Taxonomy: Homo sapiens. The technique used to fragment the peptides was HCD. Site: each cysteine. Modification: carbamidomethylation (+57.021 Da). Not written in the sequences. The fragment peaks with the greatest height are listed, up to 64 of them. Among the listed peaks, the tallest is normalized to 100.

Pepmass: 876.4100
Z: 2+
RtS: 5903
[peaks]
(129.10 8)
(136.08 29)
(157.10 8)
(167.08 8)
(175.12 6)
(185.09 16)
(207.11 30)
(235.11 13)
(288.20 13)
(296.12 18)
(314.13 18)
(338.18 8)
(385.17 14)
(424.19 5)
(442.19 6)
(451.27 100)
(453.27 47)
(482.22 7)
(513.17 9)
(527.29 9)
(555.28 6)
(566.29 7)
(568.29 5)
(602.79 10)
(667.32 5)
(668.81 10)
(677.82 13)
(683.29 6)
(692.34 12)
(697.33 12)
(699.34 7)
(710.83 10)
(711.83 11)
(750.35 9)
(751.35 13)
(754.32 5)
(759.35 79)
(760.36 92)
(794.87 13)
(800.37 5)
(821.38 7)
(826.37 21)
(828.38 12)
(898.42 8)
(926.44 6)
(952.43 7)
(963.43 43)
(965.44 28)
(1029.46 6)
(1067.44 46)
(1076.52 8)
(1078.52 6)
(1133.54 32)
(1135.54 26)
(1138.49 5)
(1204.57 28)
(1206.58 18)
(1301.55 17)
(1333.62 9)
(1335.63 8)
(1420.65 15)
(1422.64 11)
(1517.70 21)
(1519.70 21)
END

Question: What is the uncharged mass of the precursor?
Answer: Mass (neutral) 1750.805 Da, computed as (m/z − 1.00728) × 2.

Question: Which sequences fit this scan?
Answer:
- YAPSEAGLHEMDIRY | 0.99

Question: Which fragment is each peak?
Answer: 451.27 is y3, 759.35 is y13²⁺, 963.43 is y7, 1133.54 is y9, 207.11 is a2, 136.08 is Imm-Y, 1204.57 is y10, 826.37 is y6, 1517.70 is y13, 296.12 is internal PSE-H2O, 314.13 is internal PSE, 1301.55 is b12, 185.09 is internal PS, 1420.65 is y12, 385.17 is internal APSE, 794.87 is y14²⁺, 235.11 is b2, 697.33 is y5, 602.79 is y10²⁺, 710.83 is y12²⁺, 513.17 is internal HEMD, 750.35 is y13-H2O²⁺, 1333.62 is y11, 167.08 is internal PS-H2O, 1076.52 is y8, 157.10 is internal PS-CO, 338.18 is y2, 566.29 is y4, 482.22 is y7²⁺, 555.28 is internal PSEAGL, 926.44 is b9, 442.19 is internal PSEAG, 667.32 is y11²⁺

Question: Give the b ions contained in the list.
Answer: b2, b9 and b12.

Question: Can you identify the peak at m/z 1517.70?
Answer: The m/z 1517.70 peak is y13, meaning the last 13 residues (PSEAGLHEMDIRY), charge 1+.